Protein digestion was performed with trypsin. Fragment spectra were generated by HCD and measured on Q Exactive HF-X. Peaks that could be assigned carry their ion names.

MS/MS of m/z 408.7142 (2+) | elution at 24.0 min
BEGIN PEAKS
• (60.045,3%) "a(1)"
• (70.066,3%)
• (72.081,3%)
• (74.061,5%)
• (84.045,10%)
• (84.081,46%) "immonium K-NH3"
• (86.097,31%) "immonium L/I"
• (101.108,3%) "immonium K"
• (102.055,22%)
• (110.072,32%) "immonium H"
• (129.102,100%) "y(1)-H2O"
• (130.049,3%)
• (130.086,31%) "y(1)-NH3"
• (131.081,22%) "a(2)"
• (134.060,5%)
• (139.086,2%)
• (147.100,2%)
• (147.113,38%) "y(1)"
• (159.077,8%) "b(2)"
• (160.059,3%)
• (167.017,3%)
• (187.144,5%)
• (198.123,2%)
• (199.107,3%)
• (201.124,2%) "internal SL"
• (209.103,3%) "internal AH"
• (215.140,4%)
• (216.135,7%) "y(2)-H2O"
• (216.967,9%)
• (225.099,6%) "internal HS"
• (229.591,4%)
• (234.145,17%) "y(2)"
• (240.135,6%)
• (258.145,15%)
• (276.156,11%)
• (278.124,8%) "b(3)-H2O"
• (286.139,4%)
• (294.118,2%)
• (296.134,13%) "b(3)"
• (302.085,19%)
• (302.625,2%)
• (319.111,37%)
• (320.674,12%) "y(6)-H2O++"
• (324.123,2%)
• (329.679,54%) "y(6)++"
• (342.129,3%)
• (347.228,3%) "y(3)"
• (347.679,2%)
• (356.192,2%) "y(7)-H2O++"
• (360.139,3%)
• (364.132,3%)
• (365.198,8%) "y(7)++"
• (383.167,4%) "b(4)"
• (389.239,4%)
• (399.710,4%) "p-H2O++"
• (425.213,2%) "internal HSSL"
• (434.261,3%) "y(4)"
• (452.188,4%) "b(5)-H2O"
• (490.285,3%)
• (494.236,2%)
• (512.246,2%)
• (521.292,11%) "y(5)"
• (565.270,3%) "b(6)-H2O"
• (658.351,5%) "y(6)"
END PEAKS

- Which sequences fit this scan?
  SAHSSLSK
Confidence: 0.99

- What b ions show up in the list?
  b2, b3 and b4.

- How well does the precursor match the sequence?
  Theoretical m/z = 408.7141, thus error = +0.1 ppm.

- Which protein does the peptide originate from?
  E3 ubiquitin-protein ligase MYCBP2 (Mycbp2, Q7TPH6), residues 3598 to 3605.

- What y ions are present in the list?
  y1, y2, y3, y4, y5, y6 and y7.